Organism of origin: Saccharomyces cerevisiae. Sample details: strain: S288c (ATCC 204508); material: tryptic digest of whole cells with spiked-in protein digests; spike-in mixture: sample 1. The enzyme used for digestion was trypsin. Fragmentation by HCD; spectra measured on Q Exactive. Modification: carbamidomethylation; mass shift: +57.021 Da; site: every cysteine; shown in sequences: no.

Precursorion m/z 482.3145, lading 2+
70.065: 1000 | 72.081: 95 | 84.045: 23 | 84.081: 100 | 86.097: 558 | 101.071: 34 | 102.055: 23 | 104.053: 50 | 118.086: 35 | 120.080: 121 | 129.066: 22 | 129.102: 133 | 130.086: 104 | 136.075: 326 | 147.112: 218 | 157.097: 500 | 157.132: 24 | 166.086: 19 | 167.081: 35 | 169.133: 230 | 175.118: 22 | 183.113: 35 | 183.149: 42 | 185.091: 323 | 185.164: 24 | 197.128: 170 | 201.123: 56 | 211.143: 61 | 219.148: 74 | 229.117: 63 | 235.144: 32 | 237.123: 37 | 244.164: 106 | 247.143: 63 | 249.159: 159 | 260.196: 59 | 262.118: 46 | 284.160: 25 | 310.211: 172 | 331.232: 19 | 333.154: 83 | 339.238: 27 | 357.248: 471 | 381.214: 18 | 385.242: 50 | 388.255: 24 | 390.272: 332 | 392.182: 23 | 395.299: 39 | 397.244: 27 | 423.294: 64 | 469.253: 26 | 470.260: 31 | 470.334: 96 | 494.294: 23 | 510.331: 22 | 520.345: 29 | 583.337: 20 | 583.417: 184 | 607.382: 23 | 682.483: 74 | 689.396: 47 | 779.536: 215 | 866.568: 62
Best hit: PSPVLLPLK
Reliability: near certain
PTMs: none
Calculated monoisotopic mass: 962.6165 Da
Precursor mass error: -2.1 ppm
Explained intensity: 75%
Backbone bonds with an ion: 8 of 8
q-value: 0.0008
Protein's organism: Saccharomyces cerevisiae
Precursor neutral mass: 962.614 Da
Assignments: 70.065 imm(P), 72.081 imm(V), 84.081 imm(K-NH3), 86.097 imm(L/I), 129.102 y1-H2O, 130.086 y1-NH3, 147.112 y1, 157.097 a2, 167.081 b2-H2O, 169.133 internal PV-CO, 183.149 internal LP-CO, 185.091 b2, 197.128 internal PV, 211.143 internal LP, 260.196 y2, 284.160 internal SPV, 310.211 internal PVL, 339.238 y3-H2O, 357.248 y3, 381.214 b4, 390.272 y7^2+, 397.244 internal SPVL, 423.294 internal PVLL, 470.334 y4, 494.294 b5, 520.345 internal PVLLP, 583.417 y5, 607.382 b6, 682.483 y6, 779.536 y7, 866.568 y8